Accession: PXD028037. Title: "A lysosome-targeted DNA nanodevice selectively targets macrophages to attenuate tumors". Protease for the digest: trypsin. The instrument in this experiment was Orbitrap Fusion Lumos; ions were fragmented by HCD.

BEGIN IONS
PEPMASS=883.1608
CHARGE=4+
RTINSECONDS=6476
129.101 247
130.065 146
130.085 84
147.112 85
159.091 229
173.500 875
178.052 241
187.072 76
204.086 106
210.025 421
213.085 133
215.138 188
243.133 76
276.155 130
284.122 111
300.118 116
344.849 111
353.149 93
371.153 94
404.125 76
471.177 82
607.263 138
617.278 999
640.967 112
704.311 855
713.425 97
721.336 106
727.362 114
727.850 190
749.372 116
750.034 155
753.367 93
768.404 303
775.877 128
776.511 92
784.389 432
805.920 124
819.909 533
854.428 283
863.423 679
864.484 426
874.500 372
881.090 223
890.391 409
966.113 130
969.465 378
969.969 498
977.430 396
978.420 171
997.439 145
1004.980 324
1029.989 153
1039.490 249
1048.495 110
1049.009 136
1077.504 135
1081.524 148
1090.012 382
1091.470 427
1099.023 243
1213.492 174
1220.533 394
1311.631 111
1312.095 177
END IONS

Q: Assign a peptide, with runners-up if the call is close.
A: {"RPAGQQDEDTDKLLASPDASTLENSWSPDEEK": 0.98}

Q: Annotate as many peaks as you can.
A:
y1	147.112
y2	276.155
y5	617.278
y6	704.311
y7	890.391
y8	977.430
y9	1091.470
b7	753.367
b9	997.439
b11	1213.492
b11²⁺	607.263
b13²⁺	727.850
b14²⁺	784.389
b15²⁺	819.909
b16²⁺	863.423
b18²⁺	969.465
b19²⁺	1004.980
b20²⁺	1048.495
b21²⁺	1099.023
y1-H2O	129.101
y1-NH3	130.085
b14-NH3²⁺	775.877
b16-H2O²⁺	854.428
b20-H2O²⁺	1039.490
b21-H2O²⁺	1090.012
b25-H2O²⁺	1311.631
b25-NH3²⁺	1312.095
int DA	187.072
int TL	215.138
int LE	243.133
int PDA	284.122
int SPD	300.118
int PDEE	471.177
imm(W)	159.091
b18²⁺ iso1	969.969

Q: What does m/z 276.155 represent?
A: At m/z 276.155: y2, corresponding to the last 2 residues (EK), charge 1+.

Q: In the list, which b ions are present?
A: b7, b9, b11, b13, b14, b15, b16, b18, b19, b20 and b21.

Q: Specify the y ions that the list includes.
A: y1, y2, y5, y6, y7, y8 and y9.